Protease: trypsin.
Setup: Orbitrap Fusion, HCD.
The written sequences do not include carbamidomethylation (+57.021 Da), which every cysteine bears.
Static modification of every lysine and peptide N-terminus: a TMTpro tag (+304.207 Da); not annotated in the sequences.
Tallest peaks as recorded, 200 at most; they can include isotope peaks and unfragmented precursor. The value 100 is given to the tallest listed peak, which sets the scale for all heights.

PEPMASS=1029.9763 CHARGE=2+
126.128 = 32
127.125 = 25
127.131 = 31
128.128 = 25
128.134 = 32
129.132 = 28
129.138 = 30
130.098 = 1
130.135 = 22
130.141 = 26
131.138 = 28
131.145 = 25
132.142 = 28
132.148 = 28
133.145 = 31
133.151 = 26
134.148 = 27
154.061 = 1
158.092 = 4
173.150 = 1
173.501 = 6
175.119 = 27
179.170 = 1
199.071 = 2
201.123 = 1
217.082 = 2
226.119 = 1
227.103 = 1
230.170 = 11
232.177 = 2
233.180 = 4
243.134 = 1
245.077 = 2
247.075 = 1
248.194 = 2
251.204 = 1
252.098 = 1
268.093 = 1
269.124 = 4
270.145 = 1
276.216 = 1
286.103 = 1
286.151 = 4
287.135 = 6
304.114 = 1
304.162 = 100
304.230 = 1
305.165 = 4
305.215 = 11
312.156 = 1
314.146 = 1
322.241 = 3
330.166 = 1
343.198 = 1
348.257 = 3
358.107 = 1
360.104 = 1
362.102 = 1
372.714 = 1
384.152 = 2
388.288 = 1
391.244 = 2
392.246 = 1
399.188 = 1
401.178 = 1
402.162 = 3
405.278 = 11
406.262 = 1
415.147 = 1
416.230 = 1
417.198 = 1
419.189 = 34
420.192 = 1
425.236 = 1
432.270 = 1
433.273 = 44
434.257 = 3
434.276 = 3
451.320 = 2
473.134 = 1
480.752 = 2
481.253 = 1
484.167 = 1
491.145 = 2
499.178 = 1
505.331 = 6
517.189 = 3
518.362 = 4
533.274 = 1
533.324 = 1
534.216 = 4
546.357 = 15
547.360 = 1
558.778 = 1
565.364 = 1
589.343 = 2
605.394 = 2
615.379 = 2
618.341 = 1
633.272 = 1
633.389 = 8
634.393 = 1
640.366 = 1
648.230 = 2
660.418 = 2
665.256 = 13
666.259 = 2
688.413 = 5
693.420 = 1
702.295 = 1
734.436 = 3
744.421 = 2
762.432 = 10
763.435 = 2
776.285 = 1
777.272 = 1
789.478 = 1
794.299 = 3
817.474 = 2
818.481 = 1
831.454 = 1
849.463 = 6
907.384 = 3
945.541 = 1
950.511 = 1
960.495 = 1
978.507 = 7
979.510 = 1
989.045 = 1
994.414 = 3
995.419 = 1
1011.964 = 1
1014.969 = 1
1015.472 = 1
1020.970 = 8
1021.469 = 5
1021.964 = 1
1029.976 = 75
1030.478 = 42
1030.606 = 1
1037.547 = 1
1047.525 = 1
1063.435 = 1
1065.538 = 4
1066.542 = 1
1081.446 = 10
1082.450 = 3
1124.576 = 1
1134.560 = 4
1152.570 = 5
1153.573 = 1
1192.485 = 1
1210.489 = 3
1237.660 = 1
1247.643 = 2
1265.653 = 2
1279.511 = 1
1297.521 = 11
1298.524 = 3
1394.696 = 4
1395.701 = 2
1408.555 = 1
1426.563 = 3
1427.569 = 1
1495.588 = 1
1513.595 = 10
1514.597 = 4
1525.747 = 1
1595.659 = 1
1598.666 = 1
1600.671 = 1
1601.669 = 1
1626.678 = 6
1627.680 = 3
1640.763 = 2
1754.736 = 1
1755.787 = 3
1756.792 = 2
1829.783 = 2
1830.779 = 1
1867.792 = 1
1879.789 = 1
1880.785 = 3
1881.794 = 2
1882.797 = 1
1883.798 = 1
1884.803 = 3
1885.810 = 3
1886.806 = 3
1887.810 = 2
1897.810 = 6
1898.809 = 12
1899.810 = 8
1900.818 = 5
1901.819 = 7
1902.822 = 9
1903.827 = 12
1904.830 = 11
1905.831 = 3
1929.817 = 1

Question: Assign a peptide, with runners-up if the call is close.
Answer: QLSESESSLEMDDER 99%

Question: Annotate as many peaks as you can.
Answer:
304.162: y2
1029.976: parent^2
433.273: b1
1030.478: parent^2 isotope
419.189: y3
128.134: reporter
126.128: reporter
133.145: reporter
127.131: reporter
129.138: reporter
132.148: reporter
132.142: reporter
129.132: reporter
131.138: reporter
175.119: y1
134.148: reporter
130.141: reporter
133.151: reporter
127.125: reporter
128.128: reporter
131.145: reporter
130.135: reporter
546.357: b2
665.256: y5
305.215: intact tag
405.278: a1
1297.521: y11
1081.446: y9
762.432: b4
1513.595: y13
1020.970: parent-H2O^2
633.389: b3
978.507: b6
1626.678: y14
287.135: y2-NH3
849.463: b5
1021.469: parent-H2O^2 isotope
1152.570: b8
1134.560: b8-H2O
286.151: y2-H2O
1514.597: y13 isotope
305.165: y2 isotope
158.092: y1-NH3
534.216: y4
518.362: a2
1065.538: b7
1394.696: b10
1298.524: y11 isotope
1426.563: y12
1755.787: b13
994.414: y8
794.299: y6
517.189: y4-NH3
434.276: b1 isotope
907.384: y7
402.162: y3-NH3
1210.489: y10
734.436: a4
1627.680: y14 isotope
1082.450: y9 isotope
1265.653: b9
648.230: y5-NH3
1756.792: b13 isotope
217.082: internal SE
1247.643: b9-H2O
1640.763: b12
605.394: a3
744.421: b4-H2O
1395.701: b10 isotope
245.077: internal DE
491.145: internal EMDD
666.259: y5 isotope
615.379: b3-H2O
763.435: b4 isotope
199.071: internal SE-H2O
420.192: y3 isotope
1021.964: parent-H2O^2 2nd isotope
1427.569: y12 isotope
960.495: b6-H2O
417.198: internal LSES
979.510: b6 isotope
547.360: b2 isotope
330.166: internal LSE
286.103: internal SES-H2O
1047.525: b7-H2O
312.156: internal LSE-H2O
401.178: y3-H2O
362.102: internal MDD
1495.588: y13-H2O
950.511: a6
1237.660: a9
243.134: internal LE
777.272: y6-NH3
995.419: y8 isotope
201.123: internal LS
831.454: b5-H2O
1153.573: b8 isotope
304.114: internal SES
634.393: b3 isotope
1408.555: y12-H2O
1124.576: a8
1066.542: b7 isotope
360.104: internal DDE
1063.435: y9-H2O
1279.511: y11-H2O
1867.792: b14-NH3
1525.747: b11
247.075: internal MD
1037.547: a7
776.285: y6-H2O
1192.485: y10-H2O

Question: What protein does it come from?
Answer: Coiled-coil domain containing 6 (Ccdc6, D4AEK9), residues 314 to 328; the same sequence is also encoded elsewhere (other genes: 1).